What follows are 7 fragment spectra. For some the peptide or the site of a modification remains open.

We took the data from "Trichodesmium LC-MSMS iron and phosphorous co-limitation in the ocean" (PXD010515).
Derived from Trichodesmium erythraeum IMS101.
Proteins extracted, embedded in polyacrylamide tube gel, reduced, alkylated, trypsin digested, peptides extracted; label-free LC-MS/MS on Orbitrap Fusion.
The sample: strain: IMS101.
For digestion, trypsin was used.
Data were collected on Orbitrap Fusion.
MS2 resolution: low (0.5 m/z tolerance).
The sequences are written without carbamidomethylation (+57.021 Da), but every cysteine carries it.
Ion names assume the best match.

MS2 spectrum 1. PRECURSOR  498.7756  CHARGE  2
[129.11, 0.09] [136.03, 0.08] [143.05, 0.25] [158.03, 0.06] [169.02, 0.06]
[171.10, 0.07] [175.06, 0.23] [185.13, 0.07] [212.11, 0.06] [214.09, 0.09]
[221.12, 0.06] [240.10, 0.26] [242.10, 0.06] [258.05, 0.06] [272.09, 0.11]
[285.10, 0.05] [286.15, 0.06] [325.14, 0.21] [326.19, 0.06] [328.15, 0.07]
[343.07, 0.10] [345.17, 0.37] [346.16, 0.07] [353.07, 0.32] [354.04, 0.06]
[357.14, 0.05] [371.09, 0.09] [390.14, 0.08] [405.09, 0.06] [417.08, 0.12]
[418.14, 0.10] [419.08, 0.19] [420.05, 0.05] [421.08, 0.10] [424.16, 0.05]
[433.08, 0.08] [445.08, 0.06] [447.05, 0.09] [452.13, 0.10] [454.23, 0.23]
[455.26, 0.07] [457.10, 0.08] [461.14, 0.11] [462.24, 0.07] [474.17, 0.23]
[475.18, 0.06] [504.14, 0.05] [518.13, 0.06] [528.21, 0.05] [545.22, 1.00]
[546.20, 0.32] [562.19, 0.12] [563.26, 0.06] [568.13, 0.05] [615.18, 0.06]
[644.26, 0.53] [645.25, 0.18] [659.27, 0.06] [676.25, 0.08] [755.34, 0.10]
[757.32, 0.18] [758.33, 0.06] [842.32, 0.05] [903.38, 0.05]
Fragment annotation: 545.22: y5, 644.26: y6, 345.17: y3, 353.07: b3, 546.20: y5 iso1, 240.10: b2, 474.17: y4, 175.06: y1, 325.14: a3, 645.25: y6 iso1, 757.32: y7, 452.13: b4, 457.10: y4-NH3, 328.15: y3-NH3, 158.03: y1-NH3, 212.11: a2, 475.18: y4 iso1, 758.33: y7 iso1, 354.04: b3 iso1, 424.16: a4, 528.21: y5-NH3
Likeliest peptide: (-17.03)-QQIVAEGIR, 0.85

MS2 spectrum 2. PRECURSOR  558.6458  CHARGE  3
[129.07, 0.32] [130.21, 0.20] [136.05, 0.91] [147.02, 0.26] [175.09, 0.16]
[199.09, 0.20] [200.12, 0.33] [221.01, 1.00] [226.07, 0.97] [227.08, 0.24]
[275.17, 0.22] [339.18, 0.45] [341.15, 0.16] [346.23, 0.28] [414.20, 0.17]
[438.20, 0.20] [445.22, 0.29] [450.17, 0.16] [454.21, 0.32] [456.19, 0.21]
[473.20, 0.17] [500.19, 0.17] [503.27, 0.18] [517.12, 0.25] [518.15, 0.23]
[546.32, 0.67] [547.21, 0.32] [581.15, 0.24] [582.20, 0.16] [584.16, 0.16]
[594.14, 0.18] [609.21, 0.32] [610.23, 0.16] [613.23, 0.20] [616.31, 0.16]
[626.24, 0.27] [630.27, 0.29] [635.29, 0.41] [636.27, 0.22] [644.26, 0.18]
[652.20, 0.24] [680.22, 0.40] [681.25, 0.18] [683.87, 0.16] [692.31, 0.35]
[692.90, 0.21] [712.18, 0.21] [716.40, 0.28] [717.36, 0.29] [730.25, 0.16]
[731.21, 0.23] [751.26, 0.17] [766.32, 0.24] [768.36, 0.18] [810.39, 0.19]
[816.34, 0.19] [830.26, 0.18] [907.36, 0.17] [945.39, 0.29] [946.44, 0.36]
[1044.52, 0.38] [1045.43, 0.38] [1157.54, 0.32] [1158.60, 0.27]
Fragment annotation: 136.05: b2++, 200.12: b3++, 129.07: y1-H2O, 945.39: y8, 717.36: y6, 147.02: y1, 503.27: y4, 830.26: y7, 473.20: y8++
Likeliest peptide: LRQLFADLDVENIK, 0.55

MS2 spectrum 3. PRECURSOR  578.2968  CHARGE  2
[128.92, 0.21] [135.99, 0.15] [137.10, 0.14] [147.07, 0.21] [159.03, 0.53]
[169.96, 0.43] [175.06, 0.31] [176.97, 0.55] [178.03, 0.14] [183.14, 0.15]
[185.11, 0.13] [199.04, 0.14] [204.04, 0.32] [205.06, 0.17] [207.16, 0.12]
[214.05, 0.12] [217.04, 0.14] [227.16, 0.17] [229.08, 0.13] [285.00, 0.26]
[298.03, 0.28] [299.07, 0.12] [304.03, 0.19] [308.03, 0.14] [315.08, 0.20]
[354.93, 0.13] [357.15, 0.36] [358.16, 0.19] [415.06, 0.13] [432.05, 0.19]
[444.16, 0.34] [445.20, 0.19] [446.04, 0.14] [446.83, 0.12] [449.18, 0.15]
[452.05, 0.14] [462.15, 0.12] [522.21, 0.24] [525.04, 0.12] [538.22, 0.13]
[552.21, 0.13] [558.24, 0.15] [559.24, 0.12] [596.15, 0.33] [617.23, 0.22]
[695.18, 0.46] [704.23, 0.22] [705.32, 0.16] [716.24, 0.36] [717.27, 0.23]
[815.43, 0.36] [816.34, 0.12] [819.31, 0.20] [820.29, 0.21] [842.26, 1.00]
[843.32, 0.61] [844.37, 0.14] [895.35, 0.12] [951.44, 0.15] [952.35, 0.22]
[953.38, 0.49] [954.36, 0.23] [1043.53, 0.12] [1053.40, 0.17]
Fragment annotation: 176.97: a2, 357.15: y3, 444.16: y4, 704.23: y6, 128.92: y1-H2O, 147.07: y1, 951.44: y8, 452.05: b4
Likeliest peptide: GFSCFLSPIK, 0.55

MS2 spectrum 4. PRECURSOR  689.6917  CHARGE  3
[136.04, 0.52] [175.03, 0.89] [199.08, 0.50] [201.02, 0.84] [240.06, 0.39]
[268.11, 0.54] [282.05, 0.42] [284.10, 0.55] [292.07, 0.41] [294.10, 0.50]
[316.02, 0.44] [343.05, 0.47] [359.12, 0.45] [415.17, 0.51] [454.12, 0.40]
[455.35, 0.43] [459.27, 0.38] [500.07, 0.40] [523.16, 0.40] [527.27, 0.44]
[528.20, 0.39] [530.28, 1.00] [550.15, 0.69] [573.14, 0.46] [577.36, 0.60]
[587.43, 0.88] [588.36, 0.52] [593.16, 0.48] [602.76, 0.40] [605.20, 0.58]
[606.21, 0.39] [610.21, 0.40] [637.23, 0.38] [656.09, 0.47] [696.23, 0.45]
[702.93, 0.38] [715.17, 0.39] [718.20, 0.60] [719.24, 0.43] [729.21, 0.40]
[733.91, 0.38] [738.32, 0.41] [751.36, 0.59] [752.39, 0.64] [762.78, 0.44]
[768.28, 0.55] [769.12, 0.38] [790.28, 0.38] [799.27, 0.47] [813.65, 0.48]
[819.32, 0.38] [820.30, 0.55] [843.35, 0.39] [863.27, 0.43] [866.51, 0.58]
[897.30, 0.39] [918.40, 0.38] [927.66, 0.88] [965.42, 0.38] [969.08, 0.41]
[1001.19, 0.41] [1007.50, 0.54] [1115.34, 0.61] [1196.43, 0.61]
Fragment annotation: none
Likeliest peptide: unknown

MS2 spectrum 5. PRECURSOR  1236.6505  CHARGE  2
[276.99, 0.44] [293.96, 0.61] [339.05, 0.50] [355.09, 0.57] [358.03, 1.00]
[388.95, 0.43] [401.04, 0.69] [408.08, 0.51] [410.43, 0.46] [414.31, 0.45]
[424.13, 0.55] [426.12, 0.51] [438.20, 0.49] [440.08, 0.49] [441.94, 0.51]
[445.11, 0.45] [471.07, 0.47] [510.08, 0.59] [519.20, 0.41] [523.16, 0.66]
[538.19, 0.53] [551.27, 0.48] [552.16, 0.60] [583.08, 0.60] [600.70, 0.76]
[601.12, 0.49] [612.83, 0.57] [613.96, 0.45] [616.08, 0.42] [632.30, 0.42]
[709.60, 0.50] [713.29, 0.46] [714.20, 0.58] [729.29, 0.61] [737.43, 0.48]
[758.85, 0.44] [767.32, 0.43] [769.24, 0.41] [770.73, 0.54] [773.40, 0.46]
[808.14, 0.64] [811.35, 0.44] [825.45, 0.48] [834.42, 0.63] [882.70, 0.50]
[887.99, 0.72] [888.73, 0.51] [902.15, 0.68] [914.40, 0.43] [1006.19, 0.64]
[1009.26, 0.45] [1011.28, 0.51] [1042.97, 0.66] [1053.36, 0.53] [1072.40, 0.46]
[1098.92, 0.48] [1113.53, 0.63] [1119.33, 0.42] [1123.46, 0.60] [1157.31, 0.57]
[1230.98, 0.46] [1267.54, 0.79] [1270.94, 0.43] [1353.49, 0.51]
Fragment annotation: none
Likeliest peptide: unknown

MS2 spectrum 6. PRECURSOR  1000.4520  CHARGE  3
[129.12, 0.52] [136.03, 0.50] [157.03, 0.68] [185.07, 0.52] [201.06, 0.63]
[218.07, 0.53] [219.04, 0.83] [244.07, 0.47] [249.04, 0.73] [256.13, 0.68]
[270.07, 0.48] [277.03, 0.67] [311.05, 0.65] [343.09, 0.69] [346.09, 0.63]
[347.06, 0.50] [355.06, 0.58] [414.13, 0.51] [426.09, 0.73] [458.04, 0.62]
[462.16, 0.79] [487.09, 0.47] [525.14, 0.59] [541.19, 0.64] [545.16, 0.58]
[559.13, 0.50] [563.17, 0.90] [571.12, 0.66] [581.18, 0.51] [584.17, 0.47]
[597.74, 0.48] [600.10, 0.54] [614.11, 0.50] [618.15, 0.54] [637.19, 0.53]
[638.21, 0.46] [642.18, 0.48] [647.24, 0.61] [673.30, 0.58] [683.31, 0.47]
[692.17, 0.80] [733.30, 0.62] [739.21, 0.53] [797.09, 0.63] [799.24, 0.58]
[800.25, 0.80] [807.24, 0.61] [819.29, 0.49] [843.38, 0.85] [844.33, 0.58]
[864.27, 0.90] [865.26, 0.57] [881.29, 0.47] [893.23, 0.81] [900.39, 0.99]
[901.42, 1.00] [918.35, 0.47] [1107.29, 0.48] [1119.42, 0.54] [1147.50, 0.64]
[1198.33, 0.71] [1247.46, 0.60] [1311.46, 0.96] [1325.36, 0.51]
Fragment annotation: none
Likeliest peptide: no confident match

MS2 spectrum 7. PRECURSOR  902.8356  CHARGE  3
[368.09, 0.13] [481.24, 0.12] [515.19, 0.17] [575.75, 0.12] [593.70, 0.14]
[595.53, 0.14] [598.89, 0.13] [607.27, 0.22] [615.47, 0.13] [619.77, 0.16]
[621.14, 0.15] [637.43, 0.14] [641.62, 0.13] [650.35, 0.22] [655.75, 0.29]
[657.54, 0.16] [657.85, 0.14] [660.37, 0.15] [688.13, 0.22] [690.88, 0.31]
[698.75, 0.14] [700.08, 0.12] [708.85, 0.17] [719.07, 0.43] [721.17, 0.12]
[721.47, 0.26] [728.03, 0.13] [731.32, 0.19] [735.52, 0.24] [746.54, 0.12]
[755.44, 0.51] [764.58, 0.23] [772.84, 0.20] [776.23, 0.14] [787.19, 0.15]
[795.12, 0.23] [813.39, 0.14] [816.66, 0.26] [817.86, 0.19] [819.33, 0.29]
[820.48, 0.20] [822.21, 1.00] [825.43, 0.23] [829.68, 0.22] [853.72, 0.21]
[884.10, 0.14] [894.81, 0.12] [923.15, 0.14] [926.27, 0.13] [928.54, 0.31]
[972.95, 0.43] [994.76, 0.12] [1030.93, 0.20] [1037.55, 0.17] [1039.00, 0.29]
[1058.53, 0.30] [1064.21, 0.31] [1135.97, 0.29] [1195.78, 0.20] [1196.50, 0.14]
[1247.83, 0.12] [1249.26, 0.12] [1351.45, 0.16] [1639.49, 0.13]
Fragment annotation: none
Likeliest peptide: no reliable match